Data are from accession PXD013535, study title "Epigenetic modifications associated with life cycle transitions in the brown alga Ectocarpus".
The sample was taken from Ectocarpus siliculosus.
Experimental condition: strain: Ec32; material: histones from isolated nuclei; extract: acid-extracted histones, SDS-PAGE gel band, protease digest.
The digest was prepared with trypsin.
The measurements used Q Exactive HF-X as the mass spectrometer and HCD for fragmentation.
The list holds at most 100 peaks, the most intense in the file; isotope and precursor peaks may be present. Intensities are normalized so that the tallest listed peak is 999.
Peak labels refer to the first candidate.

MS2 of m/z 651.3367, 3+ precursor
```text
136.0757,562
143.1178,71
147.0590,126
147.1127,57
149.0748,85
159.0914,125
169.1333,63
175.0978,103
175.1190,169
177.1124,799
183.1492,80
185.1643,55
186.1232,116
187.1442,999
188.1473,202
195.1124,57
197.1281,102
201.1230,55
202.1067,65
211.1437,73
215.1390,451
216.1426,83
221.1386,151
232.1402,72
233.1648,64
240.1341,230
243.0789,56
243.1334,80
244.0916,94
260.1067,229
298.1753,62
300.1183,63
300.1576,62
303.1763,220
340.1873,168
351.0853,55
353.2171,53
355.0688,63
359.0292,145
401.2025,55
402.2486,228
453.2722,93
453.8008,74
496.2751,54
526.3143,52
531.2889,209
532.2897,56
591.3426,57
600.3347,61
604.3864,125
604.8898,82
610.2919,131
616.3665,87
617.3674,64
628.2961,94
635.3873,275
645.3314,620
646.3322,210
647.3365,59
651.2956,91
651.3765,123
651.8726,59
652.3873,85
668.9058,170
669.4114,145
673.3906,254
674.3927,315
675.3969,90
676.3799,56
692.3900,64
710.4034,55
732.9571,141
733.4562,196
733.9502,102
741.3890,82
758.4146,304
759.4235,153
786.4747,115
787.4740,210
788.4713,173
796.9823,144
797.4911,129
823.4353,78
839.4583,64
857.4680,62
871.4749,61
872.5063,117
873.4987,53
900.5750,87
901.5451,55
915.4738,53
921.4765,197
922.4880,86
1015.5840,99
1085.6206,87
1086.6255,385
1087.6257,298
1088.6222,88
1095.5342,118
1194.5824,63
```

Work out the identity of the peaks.
175.1190  y(1)
232.1402  y(2)
303.1763  y(3)
402.2486  y(4)
531.2889  y(5)
645.3314  y(6)
758.4146  y(7)
921.4765  y(8)
1095.5342  y(9)
710.4034  b(6)
857.4680  b(7)
1194.5824  b(9)
628.2961  y(6)-NH3
741.3890  y(7)-NH3
240.1341  b(2)-H2O
692.3900  b(6)-H2O
839.4583  b(7)-H2O
300.1576  int(EVA)
340.1873  int(PLE)
453.2722  int(PLEL)
600.3347  int(PLELF)
136.0757  imm Y
532.2897  y(5) iso1
646.3322  y(6) iso1
647.3365  y(6) iso2
759.4235  y(7) iso1
922.4880  y(8) iso1

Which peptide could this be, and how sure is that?
EKPLELFC[Propionamide]YLNEVAGR - probable, 90%

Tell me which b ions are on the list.
b6, b7 and b9.

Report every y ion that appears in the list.
y1, y2, y3, y4, y5, y6, y7, y8 and y9.